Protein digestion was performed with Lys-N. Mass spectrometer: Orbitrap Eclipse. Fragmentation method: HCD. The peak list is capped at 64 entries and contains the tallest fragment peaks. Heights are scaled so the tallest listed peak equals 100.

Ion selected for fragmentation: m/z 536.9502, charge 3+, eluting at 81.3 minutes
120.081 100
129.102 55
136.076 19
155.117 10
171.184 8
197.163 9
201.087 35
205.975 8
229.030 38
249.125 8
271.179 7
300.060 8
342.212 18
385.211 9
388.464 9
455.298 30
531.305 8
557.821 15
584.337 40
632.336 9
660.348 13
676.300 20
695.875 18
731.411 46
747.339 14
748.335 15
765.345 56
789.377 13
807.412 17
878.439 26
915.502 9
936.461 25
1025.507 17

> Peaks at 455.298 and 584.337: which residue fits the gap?
Here the gap is 129.039, a match for glutamate (E) with its residue mass of 129.043.

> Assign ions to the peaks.
120.08 is Imm-F; 201.09 is y2-H2O; 271.18 is b3; 342.21 is b4; 385.21 is int(AALE); 455.30 is b5; 531.31 is int(FLNR); 557.82 is b10^2+; 584.34 is b6; 695.88 is b12^2+; 731.41 is b7; 747.34 is y6-H2O; 748.34 is y6-NH3; 765.35 is y6; 878.44 is y7; 1025.51 is y8

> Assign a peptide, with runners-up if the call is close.
KAAALEFLNRFEEA
Confidence in the match: very strong
Not ruled out: none

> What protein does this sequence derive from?
Stress-induced-phosphoprotein 1 (STIP1, P31948), residues 78 to 91.

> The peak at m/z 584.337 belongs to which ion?
The peak at m/z 584.337 is assigned to b6, which represents the first 6 residues (KAAALE), charge 1+.